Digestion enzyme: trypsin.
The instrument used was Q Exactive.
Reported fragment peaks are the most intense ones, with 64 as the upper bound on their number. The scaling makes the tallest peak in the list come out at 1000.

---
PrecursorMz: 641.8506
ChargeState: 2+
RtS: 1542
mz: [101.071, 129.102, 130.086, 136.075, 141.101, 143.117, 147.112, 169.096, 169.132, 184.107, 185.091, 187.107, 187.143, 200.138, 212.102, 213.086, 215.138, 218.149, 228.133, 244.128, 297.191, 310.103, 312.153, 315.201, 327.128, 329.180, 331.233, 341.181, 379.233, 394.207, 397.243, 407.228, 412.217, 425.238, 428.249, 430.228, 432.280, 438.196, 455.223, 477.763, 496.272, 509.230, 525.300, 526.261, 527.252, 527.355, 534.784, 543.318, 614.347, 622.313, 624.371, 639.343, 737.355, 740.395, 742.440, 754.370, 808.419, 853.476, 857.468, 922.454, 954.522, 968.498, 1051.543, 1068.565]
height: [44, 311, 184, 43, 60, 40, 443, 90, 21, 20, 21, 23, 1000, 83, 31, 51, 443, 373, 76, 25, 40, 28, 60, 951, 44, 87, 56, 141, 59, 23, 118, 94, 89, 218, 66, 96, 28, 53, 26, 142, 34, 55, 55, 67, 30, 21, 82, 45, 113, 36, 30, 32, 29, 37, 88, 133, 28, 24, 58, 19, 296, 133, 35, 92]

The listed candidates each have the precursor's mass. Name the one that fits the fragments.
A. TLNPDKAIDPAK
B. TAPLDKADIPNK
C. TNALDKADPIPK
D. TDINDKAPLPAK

Result: A, TLNPDKAIDPAK. Matched ions (b and y): 16 for A, 2 for B, 1 for C and 4 for D.

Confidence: high, 99%
Matched peaks: {"y1-H2O": 129.102, "y1-NH3": 130.086, "int. PA-CO": 141.101, "y1": 147.112, "int. PA": 169.096, "int. NP-CO": 184.107, "int. PD-CO": 185.091, "a2": 187.143, "y2-H2O": 200.138, "int. NP": 212.102, "int. PD": 213.086, "b2": 215.138, "y2": 218.149, "int. LN": 228.133, "int. DK": 244.128, "y3-H2O": 297.191, "b3-NH3": 312.153, "y3": 315.201, "int. NPD": 327.128, "b3": 329.180, "int. PDK": 341.181, "y4-H2O": 412.217, "int. DKAI": 428.249, "y4": 430.228, "int. NPDK": 455.223, "y9²⁺": 477.763, "y5-H2O": 525.300, "y10²⁺": 534.784, "y6": 614.347, "b7": 740.395, "y7": 742.440, "b8": 853.476, "y8": 857.468, "y9": 954.522, "b9": 968.498, "y10-NH3": 1051.543, "y10": 1068.565}